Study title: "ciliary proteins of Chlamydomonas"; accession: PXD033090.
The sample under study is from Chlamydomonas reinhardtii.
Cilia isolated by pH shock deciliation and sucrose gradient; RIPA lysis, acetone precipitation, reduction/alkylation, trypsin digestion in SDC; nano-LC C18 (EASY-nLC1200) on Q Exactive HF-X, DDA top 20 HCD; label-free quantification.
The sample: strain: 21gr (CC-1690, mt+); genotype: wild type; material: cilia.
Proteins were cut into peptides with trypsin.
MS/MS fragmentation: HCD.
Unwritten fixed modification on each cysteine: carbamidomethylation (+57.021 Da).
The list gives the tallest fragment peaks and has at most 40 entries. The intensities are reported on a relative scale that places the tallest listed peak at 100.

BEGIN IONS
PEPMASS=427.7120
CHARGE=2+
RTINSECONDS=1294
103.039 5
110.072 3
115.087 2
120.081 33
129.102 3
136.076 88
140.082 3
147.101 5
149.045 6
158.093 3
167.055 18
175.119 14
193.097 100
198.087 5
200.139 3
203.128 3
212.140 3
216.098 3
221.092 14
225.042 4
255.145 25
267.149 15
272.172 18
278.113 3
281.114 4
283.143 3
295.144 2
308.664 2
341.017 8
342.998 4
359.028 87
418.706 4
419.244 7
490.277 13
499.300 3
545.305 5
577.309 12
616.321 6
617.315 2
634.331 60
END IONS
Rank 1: GYGSAFPR
How sure: 99%
Molecular formula: C39H55N11O11
Calculated monoisotopic mass: 853.4083 Da
Error: +1.4 ppm
Explained intensity: 68%
Bond coverage: 6 of 7
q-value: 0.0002
Order not shown by the fragments: G1-Y2
Explained peaks: 120.081 F immonium, 136.076 Y immonium, 158.093 y1-NH3, 175.119 y1, 193.097 a2, 198.087 internal GSA-H2O, 216.098 internal GSA, 221.092 b2, 255.145 y2-NH3, 272.172 y2, 278.113 b3, 308.664 y6-H2O²⁺, 418.706 precursor-H2O²⁺, 419.244 y3, 490.277 y4, 577.309 y5, 616.321 y6-H2O, 634.331 y6